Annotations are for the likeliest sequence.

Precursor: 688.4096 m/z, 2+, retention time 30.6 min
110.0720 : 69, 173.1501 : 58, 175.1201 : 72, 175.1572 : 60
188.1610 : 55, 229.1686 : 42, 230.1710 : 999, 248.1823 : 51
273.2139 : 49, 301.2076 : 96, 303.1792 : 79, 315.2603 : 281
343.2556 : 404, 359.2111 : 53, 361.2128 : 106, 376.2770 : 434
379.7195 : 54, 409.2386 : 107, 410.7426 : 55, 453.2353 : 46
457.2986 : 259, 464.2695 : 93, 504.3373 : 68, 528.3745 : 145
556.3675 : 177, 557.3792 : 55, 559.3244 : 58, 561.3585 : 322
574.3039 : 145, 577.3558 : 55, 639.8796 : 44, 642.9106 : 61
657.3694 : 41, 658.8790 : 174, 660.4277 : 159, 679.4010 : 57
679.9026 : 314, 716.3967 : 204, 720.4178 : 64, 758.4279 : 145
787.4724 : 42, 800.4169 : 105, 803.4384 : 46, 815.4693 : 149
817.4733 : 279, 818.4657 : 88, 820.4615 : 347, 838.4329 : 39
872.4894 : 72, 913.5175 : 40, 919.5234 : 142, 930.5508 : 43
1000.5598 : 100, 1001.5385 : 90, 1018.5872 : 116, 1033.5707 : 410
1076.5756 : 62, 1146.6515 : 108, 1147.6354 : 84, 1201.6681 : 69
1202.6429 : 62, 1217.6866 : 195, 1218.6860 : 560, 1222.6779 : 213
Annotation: y1 = 376.28; y2 = 504.34; y3 = 561.36; y4 = 660.43; y5 = 820.46; y6 = 919.52; y7 = 1033.57; b1 = 343.26; b2 = 457.30; b3 = 556.37; b4 = 716.40; b5 = 815.47; b6 = 872.49; y5-17 = 803.44; a1 = 315.26; a3 = 528.37; a5 = 787.47; precursor-18^2 = 679.40; precursor-17^2 = 679.90; tag ion = 230.17
Likeliest peptide: [TMT6plex]-INVC[Carbamidomethyl]VGQK[TMT6plex]
Posterior probability: 99%
Mods: a TMT 6/10/11-plex tag on the N-terminus, carbamidomethylation on C4 and a TMT 6/10/11-plex tag on K8 | Molecular formula: C54[13C]8H108N14[15N]2O16S | Calculated monoisotopic mass: 1374.8059 Da | Precursor mass error: -0.9 ppm | Share of listed intensity explained: 54% | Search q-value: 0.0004 | Protein match: WD repeat-containing protein 37 (Wdr37, Q8CBE3) | Measured neutral mass: 1374.805 Da | Order not fixed by the main ion series: none
Looks chimeric with: [TMT6plex]-AYIC[Carbamidomethyl]TYK[TMT6plex] (2+), giving b2 = 464.27; b3 = 577.36; y4 = 800.42; b5 = 838.43; y6 = 1076.58

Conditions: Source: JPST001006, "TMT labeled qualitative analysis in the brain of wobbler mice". Derived from Mus musculus. Experimental condition: material: brain; tmt mix: wobbler and wild type; fraction: 5. Proteins were digested with trypsin. Mass spectrometer used: Q Exactive.